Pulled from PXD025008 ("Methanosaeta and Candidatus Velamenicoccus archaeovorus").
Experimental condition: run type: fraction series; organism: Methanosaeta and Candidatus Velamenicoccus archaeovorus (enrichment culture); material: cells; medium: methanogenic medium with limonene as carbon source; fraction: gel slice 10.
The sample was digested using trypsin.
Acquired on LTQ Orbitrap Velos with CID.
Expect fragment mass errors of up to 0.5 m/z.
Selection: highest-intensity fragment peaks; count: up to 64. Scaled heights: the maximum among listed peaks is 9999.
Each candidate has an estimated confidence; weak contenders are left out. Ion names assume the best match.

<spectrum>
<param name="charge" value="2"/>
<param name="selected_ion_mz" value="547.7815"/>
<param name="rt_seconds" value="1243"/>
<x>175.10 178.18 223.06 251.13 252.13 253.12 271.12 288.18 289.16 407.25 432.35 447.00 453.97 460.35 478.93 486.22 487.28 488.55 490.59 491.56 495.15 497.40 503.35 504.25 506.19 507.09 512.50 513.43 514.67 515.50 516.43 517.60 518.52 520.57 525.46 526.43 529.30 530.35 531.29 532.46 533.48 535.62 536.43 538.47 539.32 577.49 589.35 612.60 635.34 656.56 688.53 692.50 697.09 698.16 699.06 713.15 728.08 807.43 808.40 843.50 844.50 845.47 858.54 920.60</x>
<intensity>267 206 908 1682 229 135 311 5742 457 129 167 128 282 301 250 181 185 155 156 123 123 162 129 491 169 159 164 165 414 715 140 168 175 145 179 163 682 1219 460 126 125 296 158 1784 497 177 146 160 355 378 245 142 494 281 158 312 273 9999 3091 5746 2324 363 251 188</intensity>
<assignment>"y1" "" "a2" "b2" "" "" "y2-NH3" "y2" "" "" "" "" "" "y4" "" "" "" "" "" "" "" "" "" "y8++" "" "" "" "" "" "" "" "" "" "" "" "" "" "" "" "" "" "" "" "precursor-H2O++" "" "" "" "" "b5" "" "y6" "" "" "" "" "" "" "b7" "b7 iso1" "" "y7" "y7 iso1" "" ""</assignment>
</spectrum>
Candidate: SYRVEGDLR, 0.99
Formula: C46H75N15O16
Calculated monoisotopic mass: 1093.5516 Da
Precursor mass error: -2.9 ppm
Bonds covered: 6 of 8
Residues whose order the peaks leave open: V4-E5, G6-D7